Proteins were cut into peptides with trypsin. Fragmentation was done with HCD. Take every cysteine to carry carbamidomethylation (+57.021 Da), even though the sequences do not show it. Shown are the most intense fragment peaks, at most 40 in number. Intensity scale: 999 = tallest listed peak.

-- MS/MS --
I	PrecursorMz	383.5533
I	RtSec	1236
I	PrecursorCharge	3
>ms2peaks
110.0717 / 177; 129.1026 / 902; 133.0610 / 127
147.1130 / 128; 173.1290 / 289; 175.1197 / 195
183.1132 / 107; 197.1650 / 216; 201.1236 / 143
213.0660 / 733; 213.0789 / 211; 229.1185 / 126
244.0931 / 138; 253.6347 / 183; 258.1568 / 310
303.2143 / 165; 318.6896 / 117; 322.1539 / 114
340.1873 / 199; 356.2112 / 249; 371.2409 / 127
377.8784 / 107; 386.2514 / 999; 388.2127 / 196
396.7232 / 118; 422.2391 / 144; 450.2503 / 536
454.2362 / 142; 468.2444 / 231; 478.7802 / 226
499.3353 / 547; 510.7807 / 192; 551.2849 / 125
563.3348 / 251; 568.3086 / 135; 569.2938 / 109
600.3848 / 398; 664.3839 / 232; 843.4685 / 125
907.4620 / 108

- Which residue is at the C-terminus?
  The residue is lysine (K).

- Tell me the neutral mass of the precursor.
  Neutral mass = 3 × (m/z − 1.00728) = 1147.638 Da.

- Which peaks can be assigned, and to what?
  147.11 (y1 +K) | 303.21 (y2 +R) | 450.25 (y3 +M(+15.99)) | 563.33 (y4 +I) | 664.38 (y5 +T) | 396.72 (y6(2+) +Q) | 907.46 (y7 +D) | 454.24 (y7(2+)) | 510.78 (y8(2+) +L) | 129.10 (y1-H2O) | 386.25 (y3-CH4SO) | 499.34 (y4-CH4SO) | 600.38 (y5-CH4SO) | 388.21 (y6-NH3(2+)) | 843.47 (y7-CH4SO) | 422.24 (y7-CH4SO(2+)) | 478.78 (y8-CH4SO(2+)) | 340.19 (b3-NH3) | 468.24 (b4-NH3) | 568.31 (b5-H2O) | 569.29 (b5-NH3) | 377.88 (prec-NH3(3+))

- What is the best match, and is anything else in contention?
  KLDQTIM(+15.99)RK
P(correct): 99%

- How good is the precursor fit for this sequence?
  The deviation from the calculated m/z of 383.5534 is -0.2 ppm.